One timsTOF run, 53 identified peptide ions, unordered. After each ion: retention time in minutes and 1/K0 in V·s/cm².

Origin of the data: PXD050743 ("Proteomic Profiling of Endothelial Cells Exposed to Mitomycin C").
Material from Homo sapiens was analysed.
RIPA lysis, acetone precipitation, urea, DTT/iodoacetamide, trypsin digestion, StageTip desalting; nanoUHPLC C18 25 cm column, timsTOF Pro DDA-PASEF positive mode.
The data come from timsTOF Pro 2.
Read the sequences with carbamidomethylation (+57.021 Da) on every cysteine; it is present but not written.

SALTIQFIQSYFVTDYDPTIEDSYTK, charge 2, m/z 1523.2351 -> 1/K0 1.401, RT 61.5 min
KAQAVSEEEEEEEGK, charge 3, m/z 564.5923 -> 1/K0 0.733, RT 38.0 min
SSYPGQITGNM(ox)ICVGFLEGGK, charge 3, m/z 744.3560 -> 1/K0 0.937, RT 47.4 min
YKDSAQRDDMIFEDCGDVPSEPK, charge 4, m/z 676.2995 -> 1/K0 0.859, RT 26.3 min
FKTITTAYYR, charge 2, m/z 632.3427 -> 1/K0 0.949, RT 19.8 min
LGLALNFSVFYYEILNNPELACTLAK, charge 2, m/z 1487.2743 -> 1/K0 1.438, RT 64.0 min
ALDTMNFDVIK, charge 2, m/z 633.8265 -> 1/K0 0.929, RT 43.3 min
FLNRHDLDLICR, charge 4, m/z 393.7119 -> 1/K0 0.721, RT 30.0 min
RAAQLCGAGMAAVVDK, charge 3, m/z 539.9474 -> 1/K0 0.846, RT 22.0 min
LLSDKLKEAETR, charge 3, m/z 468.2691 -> 1/K0 0.767, RT 15.0 min
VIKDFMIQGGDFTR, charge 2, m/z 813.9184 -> 1/K0 1.055, RT 35.7 min
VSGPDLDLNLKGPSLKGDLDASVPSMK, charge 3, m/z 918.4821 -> 1/K0 1.029, RT 46.9 min
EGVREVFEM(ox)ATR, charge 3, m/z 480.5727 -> 1/K0 0.757, RT 23.7 min
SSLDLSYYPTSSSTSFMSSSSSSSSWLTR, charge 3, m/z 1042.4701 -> 1/K0 1.177, RT 52.9 min
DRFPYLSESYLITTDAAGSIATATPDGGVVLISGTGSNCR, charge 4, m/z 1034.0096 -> 1/K0 1.229, RT 59.8 min
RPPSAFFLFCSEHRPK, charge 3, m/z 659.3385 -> 1/K0 0.924, RT 31.8 min
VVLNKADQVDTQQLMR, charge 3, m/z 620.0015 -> 1/K0 0.827, RT 25.1 min
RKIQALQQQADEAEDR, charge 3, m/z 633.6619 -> 1/K0 0.830, RT 10.0 min
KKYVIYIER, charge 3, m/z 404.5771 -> 1/K0 0.736, RT 16.1 min
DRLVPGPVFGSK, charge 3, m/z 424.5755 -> 1/K0 0.721, RT 28.8 min
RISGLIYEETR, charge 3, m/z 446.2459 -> 1/K0 0.771, RT 21.4 min
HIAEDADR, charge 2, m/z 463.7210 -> 1/K0 0.804, RT 5.6 min
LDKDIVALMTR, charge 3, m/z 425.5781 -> 1/K0 0.747, RT 36.7 min
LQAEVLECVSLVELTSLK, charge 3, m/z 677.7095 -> 1/K0 0.916, RT 60.5 min
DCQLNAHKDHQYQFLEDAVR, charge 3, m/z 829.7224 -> 1/K0 0.953, RT 26.7 min
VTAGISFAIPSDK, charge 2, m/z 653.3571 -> 1/K0 0.929, RT 38.9 min
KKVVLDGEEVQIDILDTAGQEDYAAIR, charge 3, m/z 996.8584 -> 1/K0 1.066, RT 49.4 min
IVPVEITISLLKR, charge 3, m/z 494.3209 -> 1/K0 0.809, RT 54.8 min
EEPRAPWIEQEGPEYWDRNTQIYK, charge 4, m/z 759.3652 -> 1/K0 0.951, RT 40.7 min
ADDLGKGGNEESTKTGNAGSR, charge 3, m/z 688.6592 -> 1/K0 0.912, RT 6.1 min
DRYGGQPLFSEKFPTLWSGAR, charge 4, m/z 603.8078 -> 1/K0 0.860, RT 50.9 min
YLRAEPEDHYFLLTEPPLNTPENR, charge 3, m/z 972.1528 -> 1/K0 1.018, RT 44.9 min
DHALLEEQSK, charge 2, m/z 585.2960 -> 1/K0 0.893, RT 10.6 min
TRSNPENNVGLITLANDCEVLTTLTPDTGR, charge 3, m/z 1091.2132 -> 1/K0 1.044, RT 54.5 min
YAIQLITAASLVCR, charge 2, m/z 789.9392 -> 1/K0 1.137, RT 54.2 min
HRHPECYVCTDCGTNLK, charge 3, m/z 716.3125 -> 1/K0 0.883, RT 10.8 min
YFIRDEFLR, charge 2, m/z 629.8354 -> 1/K0 0.958, RT 33.7 min
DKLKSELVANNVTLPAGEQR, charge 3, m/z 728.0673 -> 1/K0 0.903, RT 26.7 min
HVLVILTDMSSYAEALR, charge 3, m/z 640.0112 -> 1/K0 0.925, RT 57.5 min
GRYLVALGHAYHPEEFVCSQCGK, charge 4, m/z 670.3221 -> 1/K0 0.945, RT 30.8 min
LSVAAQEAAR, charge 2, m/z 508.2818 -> 1/K0 0.812, RT 11.6 min
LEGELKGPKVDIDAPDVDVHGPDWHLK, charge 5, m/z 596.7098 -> 1/K0 0.870, RT 39.7 min
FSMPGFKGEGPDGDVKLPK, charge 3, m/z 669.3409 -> 1/K0 0.929, RT 35.9 min
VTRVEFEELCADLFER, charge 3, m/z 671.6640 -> 1/K0 0.860, RT 51.7 min
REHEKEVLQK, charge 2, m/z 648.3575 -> 1/K0 0.910, RT 5.5 min
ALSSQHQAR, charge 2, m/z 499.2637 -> 1/K0 0.827, RT 2.6 min
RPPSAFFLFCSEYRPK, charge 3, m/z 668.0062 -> 1/K0 0.934, RT 43.3 min
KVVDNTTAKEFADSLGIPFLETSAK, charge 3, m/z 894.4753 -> 1/K0 1.000, RT 55.0 min
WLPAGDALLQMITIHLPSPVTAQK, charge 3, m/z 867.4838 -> 1/K0 1.004, RT 63.2 min
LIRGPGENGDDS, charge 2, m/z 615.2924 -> 1/K0 0.893, RT 10.1 min
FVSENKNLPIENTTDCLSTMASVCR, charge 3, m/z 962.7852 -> 1/K0 1.022, RT 41.6 min
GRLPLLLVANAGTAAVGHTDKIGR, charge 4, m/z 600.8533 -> 1/K0 0.890, RT 42.4 min
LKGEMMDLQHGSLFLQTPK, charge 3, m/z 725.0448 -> 1/K0 0.930, RT 41.0 min